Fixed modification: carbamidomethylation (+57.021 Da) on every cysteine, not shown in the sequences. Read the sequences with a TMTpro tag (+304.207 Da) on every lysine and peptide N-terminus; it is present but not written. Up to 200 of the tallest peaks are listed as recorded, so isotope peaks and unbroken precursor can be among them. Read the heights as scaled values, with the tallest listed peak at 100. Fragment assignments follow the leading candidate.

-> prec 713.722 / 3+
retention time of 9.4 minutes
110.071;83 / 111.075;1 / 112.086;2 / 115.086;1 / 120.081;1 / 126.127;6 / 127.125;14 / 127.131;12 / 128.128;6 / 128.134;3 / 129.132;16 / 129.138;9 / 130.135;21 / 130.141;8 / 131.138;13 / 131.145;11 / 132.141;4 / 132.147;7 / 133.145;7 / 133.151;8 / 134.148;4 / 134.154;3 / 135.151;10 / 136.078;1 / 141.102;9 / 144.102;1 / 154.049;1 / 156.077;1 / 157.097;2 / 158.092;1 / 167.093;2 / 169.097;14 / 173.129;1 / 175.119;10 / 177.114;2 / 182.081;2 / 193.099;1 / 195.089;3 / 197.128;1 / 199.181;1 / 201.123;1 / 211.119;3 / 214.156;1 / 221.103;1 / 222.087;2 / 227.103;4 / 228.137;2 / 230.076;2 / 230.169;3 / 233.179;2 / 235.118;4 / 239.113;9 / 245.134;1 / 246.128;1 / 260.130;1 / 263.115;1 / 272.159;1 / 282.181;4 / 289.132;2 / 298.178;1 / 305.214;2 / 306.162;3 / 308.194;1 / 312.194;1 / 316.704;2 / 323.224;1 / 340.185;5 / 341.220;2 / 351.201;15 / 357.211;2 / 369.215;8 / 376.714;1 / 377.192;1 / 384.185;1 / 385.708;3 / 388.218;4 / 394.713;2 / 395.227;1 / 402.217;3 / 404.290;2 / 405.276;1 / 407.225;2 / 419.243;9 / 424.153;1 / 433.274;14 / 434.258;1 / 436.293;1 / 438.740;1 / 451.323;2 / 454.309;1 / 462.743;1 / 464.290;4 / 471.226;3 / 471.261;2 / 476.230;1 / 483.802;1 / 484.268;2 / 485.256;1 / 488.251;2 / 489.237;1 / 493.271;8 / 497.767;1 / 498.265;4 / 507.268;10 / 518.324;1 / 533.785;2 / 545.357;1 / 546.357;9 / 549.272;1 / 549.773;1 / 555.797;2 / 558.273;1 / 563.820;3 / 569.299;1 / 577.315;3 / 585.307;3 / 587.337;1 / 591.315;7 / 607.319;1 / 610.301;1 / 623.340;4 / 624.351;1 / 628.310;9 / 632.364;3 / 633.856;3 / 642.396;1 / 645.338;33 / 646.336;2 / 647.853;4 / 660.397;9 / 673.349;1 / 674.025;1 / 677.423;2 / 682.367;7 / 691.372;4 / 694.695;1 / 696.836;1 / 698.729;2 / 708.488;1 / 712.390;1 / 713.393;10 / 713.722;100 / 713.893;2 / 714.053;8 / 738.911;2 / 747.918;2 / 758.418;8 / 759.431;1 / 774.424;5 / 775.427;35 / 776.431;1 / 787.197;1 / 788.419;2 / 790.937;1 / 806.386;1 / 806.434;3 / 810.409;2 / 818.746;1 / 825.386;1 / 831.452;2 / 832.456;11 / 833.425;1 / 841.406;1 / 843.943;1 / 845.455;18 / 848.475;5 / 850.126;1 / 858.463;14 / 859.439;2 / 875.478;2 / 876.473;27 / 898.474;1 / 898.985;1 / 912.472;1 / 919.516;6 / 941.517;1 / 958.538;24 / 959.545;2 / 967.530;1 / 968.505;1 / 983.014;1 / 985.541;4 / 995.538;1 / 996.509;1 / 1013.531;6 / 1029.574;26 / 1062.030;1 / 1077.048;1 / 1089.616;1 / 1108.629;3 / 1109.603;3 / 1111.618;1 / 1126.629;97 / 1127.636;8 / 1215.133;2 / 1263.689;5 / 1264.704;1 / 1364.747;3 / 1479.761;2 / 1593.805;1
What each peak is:
ion	m/z
p^3	713.722
y(10)	1126.629
Imm-H	110.071
b(4)	775.427
y(5)	645.338
b(5)	876.473
y(9)	1029.574
y(8)	958.538
reporter ion	130.135
y(7)	845.455
reporter ion	129.132
b(1)	433.274
PA internal	169.097
reporter ion	127.125
b(5)-18	858.463
reporter ion	131.138
reporter ion	127.131
reporter ion	131.145
reporter ion	135.151
y(1)	175.119
b(6)^2	507.268
y(5)-17	628.310
reporter ion	129.138
TH internal	239.113
b(2)	546.357
b(3)	660.397
y(3)	419.243
PA-28 internal	141.102
y(10) isotope	1127.636
reporter ion	133.151
y(6)	758.418
PALS internal	369.215
reporter ion	130.141
p^3 isotope	714.053
reporter ion	132.147
reporter ion	133.145
b(8)^2	591.315
b(10)-18^2	682.367
reporter ion	126.127
b(6)	1013.531
reporter ion	128.128
y(11)	1263.689
IPE internal	340.185
a(5)	848.475
PE internal	227.103
y(11)-18^2	623.340
reporter ion	132.141
reporter ion	134.148
b(6)-18^2	498.265
PAL internal	282.181
b(10)^2	691.372
a(6)	985.541
HP internal	235.118
b(9)^2	647.853
reporter ion	128.134
y(12)	1364.747
y(10)-18	1108.629
TH-28 internal	211.119
y(10)-17	1109.603
PELM internal	471.226
y(3)-17	402.217
reporter ion	134.154
y(10)^2	563.820
y(2)	306.162
whole tag	305.214
y(2)-17	289.132
ND internal	230.076
b(11)^2	747.918
b(5)-17	859.439
y(5) isotope	646.336
b(7)^2	555.797
y(13)	1479.761
y(8) isotope	959.545
y(8)-17^2	471.261
b(11)-18^2	738.911
Imm-R-17	112.086
Imm-H isotope	111.075
y(1)-17	158.092
b(15)^2	983.014
a(1)	405.276
LS-28 internal	173.129
ALS internal	272.159
LS internal	201.123
b(6)-17	996.509
b(3)-18	642.396
TH-18 internal	221.103
b(4) isotope	776.431
y(14)	1593.805
SIP internal	298.178
LM internal	245.134
y(8)-17	941.517
Best hit: QLNDTHPALSIPELMR [99%]
Chemical formula: C87[13C]7H156N24[15N]2O28S; Calculated mass: 2138.1479 Da; Matched intensity: 81%; Cleavages seen: 14 of 15; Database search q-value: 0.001; Species: Homo sapiens; Peptide ends: one end was not made by the enzyme; Order taken from the database: P12-E13

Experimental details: Organism of origin: Homo sapiens. Recorded for this sample: run type: fraction series; material: spinal cord tissue; extract: high-pH reversed-phase peptide fraction; fraction: 87. The sample was digested using trypsin. Instrument: Orbitrap Astral, HCD.